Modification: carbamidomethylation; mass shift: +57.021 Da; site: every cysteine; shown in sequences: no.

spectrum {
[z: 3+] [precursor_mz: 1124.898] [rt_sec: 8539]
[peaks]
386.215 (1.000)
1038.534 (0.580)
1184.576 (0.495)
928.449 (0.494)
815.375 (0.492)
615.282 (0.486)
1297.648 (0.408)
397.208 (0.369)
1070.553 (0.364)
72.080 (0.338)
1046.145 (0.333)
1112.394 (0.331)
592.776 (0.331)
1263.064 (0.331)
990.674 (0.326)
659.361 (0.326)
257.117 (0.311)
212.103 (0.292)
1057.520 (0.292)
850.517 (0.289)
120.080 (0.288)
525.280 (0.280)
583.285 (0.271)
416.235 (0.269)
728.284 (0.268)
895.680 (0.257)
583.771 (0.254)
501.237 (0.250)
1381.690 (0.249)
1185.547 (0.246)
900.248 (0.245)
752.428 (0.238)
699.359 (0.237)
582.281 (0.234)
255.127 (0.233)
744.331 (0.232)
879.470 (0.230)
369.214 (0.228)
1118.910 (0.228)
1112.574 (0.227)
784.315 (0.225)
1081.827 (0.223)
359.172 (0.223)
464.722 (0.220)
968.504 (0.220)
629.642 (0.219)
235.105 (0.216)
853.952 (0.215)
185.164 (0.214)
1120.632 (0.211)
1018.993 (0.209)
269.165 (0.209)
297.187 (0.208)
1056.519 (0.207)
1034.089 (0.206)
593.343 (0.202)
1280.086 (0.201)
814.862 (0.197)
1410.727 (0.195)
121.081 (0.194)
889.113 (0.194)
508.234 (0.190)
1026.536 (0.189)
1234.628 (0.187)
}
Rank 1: VPTNLNLGDYFFGPGLEQLIQQLAENDPNR
Conf.: probable
Matched intensity: 41%
Backbone bonds with an ion: 13 of 29
From protein: RING-type E3 ubiquitin transferase (L484_000879, W9T1E8)
Measured neutral mass: 3371.672 Da
Residues whose order the peaks leave open: V1-L7, G8-F11, G13-Q18, P28-R30
Labelled peaks: Imm-V = 72.080, Imm-F = 120.080, internal-GPG = 212.103, internal-FGPG = 359.172, y3 = 386.215, internal-PGLE = 397.208, y8++ = 464.722, y4 = 501.237, y10-H2O++ = 583.771, y10++ = 592.776, y5 = 615.282, y6 = 744.331, b7 = 752.428, y7 = 815.375, y8 = 928.449, y9 = 1056.519, prec-H2O+++ = 1118.910, y10 = 1184.576, b11 = 1234.628, y11 = 1297.648, b12 = 1381.690, y12 = 1410.727

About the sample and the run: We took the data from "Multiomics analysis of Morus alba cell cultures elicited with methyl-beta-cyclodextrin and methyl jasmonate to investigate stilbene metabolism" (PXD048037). Source species: Morus alba. Digestion of the proteins employed trypsin. Run on 6550 iFunnel Q-TOF LC/MS, fragmented with CID.